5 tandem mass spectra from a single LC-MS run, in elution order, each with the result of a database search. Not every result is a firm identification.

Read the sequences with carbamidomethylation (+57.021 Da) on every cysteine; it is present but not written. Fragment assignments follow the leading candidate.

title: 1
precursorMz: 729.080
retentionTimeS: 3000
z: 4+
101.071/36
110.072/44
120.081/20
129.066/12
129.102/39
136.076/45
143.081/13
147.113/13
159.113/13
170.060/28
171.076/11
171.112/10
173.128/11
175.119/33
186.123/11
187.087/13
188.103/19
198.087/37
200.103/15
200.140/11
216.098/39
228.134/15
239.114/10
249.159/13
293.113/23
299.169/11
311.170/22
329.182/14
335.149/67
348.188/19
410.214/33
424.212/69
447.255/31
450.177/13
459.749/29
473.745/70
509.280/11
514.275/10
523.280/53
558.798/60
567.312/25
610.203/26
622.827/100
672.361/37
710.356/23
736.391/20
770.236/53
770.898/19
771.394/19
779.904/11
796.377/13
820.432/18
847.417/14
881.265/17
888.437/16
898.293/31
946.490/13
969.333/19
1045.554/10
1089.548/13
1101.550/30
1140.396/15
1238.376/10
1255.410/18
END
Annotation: y1 = 175.119, y2 = 335.149, y3 = 450.177, y4 = 610.203, y5 = 770.236, y6 = 898.293, y7 = 969.333, y9 = 1140.396, b8 = 710.356, b9 = 847.417, b9^2 = 424.212, b10 = 946.490, b10^2 = 473.745, b11 = 1045.554, b11^2 = 523.280, b12^2 = 558.798, b13^2 = 622.827, b14^2 = 672.361, b15^2 = 736.391, b16^2 = 779.904, y6-NH3 = 881.265, b11-H2O^2 = 514.275, b16-H2O^2 = 770.898, b16-NH3^2 = 771.394, b17-H2O^2 = 820.432, int. VA = 171.112, int. QS-CO = 188.103, int. QS-H2O = 198.087, int. AQ = 200.103, int. QV-CO = 200.140, int. QS = 216.098, int. QV = 228.134, int. VAQ = 299.169, int. PGGV = 311.170, imm(Q) = 101.071, imm(H) = 110.072
Best match: GREPGGVGHVVAQVQSVDGNAQCCDCR isolated at M+1
Estimated confidence: 90%
Could also be: none found
Backbone bonds with an ion: 17 of 26 | From protein: Arf-GAP with coiled-coil, ANK repeat and PH domain-containing protein 1 (ACAP1, Q15027) | Stretches of unproven order: G1-G8, V17-D18, G19-N20

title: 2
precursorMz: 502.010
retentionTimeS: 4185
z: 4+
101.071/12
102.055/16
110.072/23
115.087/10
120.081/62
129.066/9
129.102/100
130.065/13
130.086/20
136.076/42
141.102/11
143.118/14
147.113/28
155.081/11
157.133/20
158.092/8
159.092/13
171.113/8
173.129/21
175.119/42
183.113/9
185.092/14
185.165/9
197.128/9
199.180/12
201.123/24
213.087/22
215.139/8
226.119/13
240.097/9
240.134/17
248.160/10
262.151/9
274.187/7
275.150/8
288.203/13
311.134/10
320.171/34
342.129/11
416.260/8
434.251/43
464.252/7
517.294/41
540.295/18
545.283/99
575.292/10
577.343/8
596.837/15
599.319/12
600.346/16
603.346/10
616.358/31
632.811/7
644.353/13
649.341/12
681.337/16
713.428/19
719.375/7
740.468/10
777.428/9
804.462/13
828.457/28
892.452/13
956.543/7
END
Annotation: y1 = 175.119, y2 = 288.203, y3 = 416.260, y6 = 777.428, y7 = 892.452, y9^2 = 575.292, y10^2 = 632.811, y11^2 = 681.337, b2 = 320.171, b4 = 545.283, b5 = 644.353, y1-NH3 = 158.092, y5-CH4SO = 600.346, y6-CH4SO = 713.428, y7-CH4SO = 828.457, y11-CH4SO^2 = 649.341, a5 = 616.358, int. PDE = 342.129, imm(Q) = 101.071, imm(E) = 102.055, imm(Y) = 136.076
Best match: RYPQVPDEKDLM(ox)TQLR
Estimated confidence: 99%
Could also be: none found
Backbone bonds with an ion: 10 of 15 | From protein: Leucine-rich repeat and calponin homology domain-containing protein 4 (LRCH4, O75427) | Stretches of unproven order: R1-Y2, P3-Q4, E8-K9, L11-T13

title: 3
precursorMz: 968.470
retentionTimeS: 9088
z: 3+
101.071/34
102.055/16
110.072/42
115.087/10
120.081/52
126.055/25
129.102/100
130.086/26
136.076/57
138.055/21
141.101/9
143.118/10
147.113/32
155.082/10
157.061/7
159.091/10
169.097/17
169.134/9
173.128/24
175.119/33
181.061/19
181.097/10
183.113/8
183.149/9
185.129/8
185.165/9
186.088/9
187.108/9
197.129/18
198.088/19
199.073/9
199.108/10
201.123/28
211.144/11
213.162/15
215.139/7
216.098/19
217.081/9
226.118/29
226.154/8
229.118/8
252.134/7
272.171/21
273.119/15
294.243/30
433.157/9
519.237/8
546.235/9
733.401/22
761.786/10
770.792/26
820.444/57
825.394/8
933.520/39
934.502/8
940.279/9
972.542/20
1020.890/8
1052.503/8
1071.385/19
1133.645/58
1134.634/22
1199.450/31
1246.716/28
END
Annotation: y1 = 147.113, y6 = 733.401, y7 = 820.444, y8 = 933.520, y10 = 1133.645, y11 = 1246.716, b10 = 1071.385, b11 = 1199.450, y1-H2O = 129.102, y1-NH3 = 130.086, b9-H2O = 940.279, b15-H2O^2 = 770.792, a1 = 102.055, a2 = 217.081, int. QSG = 273.119, int. SSEE = 433.157, imm(Q) = 101.071, imm(H) = 110.072
Best match: EDDDGDHSSLQSGQSVISLLSSEELKK
Estimated confidence: 90%
Could also be: none found
Backbone bonds with an ion: 8 of 26 | From protein: Pro-interleukin-16 (IL16, Q14005) | Stretches of unproven order: E1-L10, S12-V16, S18-L19, S22-K26

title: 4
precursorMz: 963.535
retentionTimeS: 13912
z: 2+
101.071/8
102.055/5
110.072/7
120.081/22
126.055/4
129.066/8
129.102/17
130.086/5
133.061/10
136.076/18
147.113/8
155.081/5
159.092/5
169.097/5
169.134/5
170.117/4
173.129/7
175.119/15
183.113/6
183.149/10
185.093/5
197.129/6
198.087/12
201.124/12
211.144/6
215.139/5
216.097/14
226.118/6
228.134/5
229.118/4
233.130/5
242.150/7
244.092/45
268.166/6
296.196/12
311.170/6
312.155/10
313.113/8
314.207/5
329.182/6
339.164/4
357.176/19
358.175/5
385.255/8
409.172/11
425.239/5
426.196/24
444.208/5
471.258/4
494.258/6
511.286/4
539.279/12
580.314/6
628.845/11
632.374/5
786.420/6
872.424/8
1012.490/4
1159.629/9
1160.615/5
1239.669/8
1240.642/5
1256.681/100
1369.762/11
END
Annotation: y1 = 175.119, y3 = 385.255, y6 = 786.420, y9 = 1159.629, y9^2 = 580.314, y10 = 1256.681, y10^2 = 628.845, y11 = 1369.762, b2 = 244.092, b3 = 357.176, b4 = 444.208, b3-H2O = 339.164, b4-H2O = 426.196, b5-H2O = 539.279, a2 = 216.097, a3 = 329.182, int. LS-CO = 173.129, int. LS-H2O = 183.113, int. LP-CO = 183.149, int. LS = 201.124, int. LP = 211.144, int. QL = 242.150, int. LSL-H2O = 296.196, int. LSL = 314.207, int. PPY = 358.175, int. LPPY = 471.258, imm(Q) = 101.071, imm(Y) = 136.076
Best match: N(deam)QLSLLPPYICQLPLR
Estimated confidence: 70%
Could also be: NQ(deam)LSLLPPYICQLPLR - 30%
Localization is not certain.
From protein: Leucine-rich repeat and calponin homology domain-containing protein 4 (LRCH4, O75427)

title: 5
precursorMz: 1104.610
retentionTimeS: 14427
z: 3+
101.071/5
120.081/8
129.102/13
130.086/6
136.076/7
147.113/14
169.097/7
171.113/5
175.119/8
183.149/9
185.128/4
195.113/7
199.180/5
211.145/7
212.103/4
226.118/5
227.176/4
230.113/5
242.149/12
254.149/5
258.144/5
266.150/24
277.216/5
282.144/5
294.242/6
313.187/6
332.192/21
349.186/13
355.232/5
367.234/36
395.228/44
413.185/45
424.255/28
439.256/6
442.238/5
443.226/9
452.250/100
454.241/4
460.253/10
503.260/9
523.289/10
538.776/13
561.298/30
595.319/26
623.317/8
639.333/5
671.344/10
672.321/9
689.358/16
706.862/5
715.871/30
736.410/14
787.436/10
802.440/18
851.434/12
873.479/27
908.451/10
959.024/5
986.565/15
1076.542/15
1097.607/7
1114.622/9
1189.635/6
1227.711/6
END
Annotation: y1 = 147.113, y3 = 332.192, y4 = 460.253, y5 = 561.298, y6 = 689.358, y7 = 802.440, y8 = 873.479, y9 = 986.565, y10 = 1114.622, y11 = 1227.711, y1-H2O = 129.102, y1-NH3 = 130.086, y2-NH3 = 258.144, y4-H2O = 442.238, y4-NH3 = 443.226, y6-H2O = 671.344, b3-NH3 = 282.144, b4-NH3 = 395.228, b5-NH3 = 452.250, b6-NH3 = 523.289, a1 = 101.071, int. AP = 169.097, int. GL = 171.113, int. PL-CO = 183.149, int. AL = 185.128, int. PP = 195.113, int. LL-CO = 199.180, int. PL = 211.145, int. QT-H2O = 212.103, int. GAP = 226.118, int. LL = 227.176, int. QT = 230.113, int. LQ = 242.149, int. APP = 266.150, int. QLA = 313.187, int. LLQ = 355.232, int. PLLN(deam) = 439.256
Best match: QGLLGAPPAMPLLN(deam)GPALSTALLQLALQTQGQK
Estimated confidence: 45%
Could also be: Q(deam)GLLGAPPAMPLLNGPALSTALLQLALQTQGQK - 40%
Localization is not certain.
From protein: Ribonucleoprotein PTB-binding 1 (RAVER1, Q8IY67)

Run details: Organism(s): Homo sapiens. Experimental condition: material: peripheral blood mononuclear cells; treatment: inflammatory stimulation plus dexamethasone; extract: nuclear proteins; method: Q Exactive LC-MS/MS. The sample was digested using trypsin. Precursors were fragmented using HCD.